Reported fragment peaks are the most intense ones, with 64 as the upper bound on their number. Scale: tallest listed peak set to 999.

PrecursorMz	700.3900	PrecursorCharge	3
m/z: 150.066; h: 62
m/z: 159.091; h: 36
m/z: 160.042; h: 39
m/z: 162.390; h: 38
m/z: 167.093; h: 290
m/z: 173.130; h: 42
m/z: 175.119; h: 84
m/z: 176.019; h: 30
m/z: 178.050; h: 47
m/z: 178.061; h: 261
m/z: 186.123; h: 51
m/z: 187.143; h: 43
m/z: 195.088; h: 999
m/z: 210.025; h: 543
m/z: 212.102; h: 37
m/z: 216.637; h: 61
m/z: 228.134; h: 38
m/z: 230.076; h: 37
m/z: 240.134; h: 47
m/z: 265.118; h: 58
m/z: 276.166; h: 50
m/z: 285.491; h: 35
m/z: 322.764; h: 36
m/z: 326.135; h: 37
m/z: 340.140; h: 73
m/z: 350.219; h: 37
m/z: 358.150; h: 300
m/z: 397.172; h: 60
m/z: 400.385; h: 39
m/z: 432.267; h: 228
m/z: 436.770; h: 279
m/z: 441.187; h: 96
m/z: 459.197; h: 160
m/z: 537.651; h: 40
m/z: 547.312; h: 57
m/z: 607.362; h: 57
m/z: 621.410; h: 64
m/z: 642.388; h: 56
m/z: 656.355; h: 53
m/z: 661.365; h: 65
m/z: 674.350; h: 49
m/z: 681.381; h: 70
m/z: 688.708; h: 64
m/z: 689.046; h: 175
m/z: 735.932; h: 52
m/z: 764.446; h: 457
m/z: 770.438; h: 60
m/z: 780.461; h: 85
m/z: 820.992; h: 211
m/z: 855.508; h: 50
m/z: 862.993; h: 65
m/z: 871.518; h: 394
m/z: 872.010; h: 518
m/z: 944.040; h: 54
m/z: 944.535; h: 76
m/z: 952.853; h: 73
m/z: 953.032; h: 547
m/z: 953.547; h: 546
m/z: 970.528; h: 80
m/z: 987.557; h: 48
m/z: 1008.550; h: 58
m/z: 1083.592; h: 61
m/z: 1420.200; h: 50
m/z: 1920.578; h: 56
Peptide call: GHYTIGKEIIDIVLDRTR
Assignment confidence: uncertain
Alternatives: GHYTIGKEIIDLVLDRTR [uncertain]
Precursor neutral mass: 2098.148 Da
Identified fragments (top candidate): 175.119 y1 | 276.166 y2 | 432.267 y3 | 216.637 y3²⁺ | 436.770 y7²⁺ | 987.557 y8 | 607.362 y10²⁺ | 735.932 y12²⁺ | 764.446 y13²⁺ | 820.992 y14²⁺ | 871.518 y15²⁺ | 953.032 y16²⁺ | 681.381 y17³⁺ | 195.088 b2 | 358.150 b3 | 459.197 b4 | 855.508 y7-NH3 | 970.528 y8-NH3 | 862.993 y15-NH3²⁺ | 944.040 y16-H2O²⁺ | 944.535 y16-NH3²⁺ | 340.140 b3-H2O | 441.187 b4-H2O | 167.093 a2 | 186.123 int(GK) | 265.118 int(YT)

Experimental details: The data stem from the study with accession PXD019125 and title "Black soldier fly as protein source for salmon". The analysed material came from Salmo salar. Recorded for this sample: material: skin mucus; time: 7 weeks of feeding. Digestion enzyme: trypsin. Mass spectrometer: Q Exactive. Fragmentation method: HCD.